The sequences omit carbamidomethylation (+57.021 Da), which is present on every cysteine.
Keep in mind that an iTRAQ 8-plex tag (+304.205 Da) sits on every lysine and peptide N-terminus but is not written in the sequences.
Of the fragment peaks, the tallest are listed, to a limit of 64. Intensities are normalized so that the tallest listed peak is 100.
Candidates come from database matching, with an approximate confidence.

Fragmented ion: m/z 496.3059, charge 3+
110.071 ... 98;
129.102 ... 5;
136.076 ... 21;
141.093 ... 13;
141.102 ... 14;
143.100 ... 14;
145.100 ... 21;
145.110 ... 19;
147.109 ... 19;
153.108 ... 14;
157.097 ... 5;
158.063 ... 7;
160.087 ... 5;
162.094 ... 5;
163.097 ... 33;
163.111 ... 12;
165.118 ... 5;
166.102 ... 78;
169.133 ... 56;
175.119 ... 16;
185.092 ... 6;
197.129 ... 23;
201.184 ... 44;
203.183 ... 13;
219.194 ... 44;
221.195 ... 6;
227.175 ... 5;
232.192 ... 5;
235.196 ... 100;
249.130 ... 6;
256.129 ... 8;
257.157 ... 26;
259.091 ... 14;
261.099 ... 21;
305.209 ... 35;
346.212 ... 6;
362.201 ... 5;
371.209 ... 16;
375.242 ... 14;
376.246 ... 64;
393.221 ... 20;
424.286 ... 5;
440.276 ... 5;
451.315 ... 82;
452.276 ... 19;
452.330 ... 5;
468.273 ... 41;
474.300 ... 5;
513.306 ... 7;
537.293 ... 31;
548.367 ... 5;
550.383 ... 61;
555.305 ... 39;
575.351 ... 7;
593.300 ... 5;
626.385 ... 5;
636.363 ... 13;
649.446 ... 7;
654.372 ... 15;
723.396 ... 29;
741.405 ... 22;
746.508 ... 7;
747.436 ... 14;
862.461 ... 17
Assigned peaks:
451.315,y1
550.383,y2
468.273,b1
555.305,b2
305.209,tag ion
537.293,b2-H2O
723.396,b4-H2O
741.405,b4
136.076,immonium Y
654.372,b3
636.363,b3-H2O
649.446,y3
746.508,y4
440.276,a1
Peptide call: YSVSPVVK
Posterior probability: 99%
Theoretical neutral mass: 1485.9016 Da; Order taken from the database: none

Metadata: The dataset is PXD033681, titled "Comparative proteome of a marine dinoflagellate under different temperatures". The material is from Prorocentrum donghaiense. The protease used was trypsin. Spectra were recorded on Q Exactive using HCD fragmentation.